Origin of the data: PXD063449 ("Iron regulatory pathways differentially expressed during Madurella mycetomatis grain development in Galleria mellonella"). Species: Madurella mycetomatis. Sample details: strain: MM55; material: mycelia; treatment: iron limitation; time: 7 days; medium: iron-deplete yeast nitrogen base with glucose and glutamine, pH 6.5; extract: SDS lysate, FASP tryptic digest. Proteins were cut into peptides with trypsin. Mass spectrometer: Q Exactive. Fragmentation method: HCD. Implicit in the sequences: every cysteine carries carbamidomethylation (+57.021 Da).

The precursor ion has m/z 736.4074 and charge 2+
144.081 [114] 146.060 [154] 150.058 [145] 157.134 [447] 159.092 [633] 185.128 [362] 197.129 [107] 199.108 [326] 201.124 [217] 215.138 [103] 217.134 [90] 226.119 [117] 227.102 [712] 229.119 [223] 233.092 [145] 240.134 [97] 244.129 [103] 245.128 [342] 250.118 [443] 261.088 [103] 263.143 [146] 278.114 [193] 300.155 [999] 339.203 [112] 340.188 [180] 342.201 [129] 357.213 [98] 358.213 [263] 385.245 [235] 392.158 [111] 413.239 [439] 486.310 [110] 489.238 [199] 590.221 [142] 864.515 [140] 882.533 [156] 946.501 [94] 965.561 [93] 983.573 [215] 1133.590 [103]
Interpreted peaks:
* 150.058 = y1+ +M
* 263.143 = y2+ +I
* 489.238 = y4+ +PE
* 946.501 = y8+
* 185.128 = b2+ +AL
* 300.155 = b3+ +D
* 413.239 = b4+ +L
* 882.533 = b8+
* 983.573 = b9+ +T
* 864.515 = b8-H2O+
* 965.561 = b9-H2O+
* 157.134 = a2+
* 385.245 = a4+
* 340.188 = internal-PEI
* 342.201 = internal-LDL
* 357.213 = internal-IDK
ID: ALDLIDKLTPEIM (near certain, 99%)
Elemental formula: C66H114N14O21S
Error: -0.1 ppm
Share of listed intensity explained: 45%
Backbone bonds with an ion: 8 of 12
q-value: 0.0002